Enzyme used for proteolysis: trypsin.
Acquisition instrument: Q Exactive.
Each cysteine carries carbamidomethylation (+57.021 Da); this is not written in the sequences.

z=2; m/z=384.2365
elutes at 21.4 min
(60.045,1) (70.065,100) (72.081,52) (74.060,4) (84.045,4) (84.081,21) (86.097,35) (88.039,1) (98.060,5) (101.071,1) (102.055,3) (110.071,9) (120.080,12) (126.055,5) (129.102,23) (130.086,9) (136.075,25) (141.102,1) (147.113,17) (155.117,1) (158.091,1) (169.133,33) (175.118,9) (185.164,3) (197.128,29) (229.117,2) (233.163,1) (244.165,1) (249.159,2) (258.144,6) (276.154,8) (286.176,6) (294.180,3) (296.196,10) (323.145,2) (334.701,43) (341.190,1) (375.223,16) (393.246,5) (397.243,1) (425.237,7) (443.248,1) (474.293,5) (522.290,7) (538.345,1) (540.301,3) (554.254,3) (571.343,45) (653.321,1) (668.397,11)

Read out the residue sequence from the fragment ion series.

The precursor is at m/z 384.2365, its charge is 2+, and its neutral mass is 766.458 Da.

y ladder, read from the C-terminal end, beginning with water plus a proton (19.018):
y1 147.113: +128.095 = K
y2 276.154: +129.041 = E
y3 375.223: +99.069 = V
y4 474.293: +99.070 = V
y5 571.343: +97.050 = P
y6 668.397: +97.054 = P
Delta mass, final y ion to intact peptide (MH+): 99.07 = V

b ladder as read from the N-terminus, with a proton (1.007) as the base:
b2 197.128: +196.121 = maybe P + V; order not shown
b3 294.180: +97.052 = P
b4 393.246: +99.066 = V
MH+ less water exceeds the last b ion by 356.21, corresponding to unidentified residues

We match the spectrum to VPPVVEK, calculated mass 766.459 Da.

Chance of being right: 99%
Fragment matches: 70.065 Imm-P, 72.081 Imm-V, 84.045 Imm-E-H2O, 84.081 Imm-K-NH3, 102.055 Imm-E, 129.102 y(1)-H2O, 130.086 y(1)-NH3, 147.113 y(1), 169.133 a(2), 197.128 b(2), 229.117 int(VE), 258.144 y(2)-H2O, 276.154 y(2), 286.176 y(5)(2+), 294.180 b(3), 296.196 int(PVV), 334.701 y(6)(2+), 375.223 y(3), 393.246 b(4), 425.237 int(PVVE), 474.293 y(4), 522.290 int(PPVVE), 571.343 y(5), 668.397 y(6)